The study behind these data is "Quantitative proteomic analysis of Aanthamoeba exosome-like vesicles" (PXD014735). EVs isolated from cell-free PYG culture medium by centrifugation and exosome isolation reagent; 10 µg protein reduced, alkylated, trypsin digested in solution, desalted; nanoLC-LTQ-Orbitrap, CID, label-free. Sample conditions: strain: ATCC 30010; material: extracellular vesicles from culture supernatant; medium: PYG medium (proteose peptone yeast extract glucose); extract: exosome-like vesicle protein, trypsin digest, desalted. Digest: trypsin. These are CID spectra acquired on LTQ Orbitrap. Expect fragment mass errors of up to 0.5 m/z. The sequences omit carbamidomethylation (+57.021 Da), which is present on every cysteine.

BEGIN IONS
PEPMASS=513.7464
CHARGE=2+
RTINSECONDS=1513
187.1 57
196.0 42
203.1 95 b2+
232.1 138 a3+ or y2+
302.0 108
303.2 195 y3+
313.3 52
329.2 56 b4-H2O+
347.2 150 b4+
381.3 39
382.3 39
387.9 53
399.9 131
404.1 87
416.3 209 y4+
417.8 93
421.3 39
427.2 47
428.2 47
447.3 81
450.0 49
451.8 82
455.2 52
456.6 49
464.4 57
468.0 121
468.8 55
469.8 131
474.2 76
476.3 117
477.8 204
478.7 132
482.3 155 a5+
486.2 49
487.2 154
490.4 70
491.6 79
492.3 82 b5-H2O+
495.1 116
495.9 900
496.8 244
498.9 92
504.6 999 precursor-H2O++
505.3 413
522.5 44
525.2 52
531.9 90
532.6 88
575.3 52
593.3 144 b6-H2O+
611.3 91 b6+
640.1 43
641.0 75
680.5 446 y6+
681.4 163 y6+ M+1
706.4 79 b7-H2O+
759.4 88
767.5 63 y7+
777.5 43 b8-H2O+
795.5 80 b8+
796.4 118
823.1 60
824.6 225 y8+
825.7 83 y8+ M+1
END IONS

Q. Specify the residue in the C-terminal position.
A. Arginine, written R.

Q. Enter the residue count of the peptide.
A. Its length is 10 residues.

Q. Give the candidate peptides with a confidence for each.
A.
1) SDGSYTLAGR: 99%

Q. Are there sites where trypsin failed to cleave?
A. No missed sites.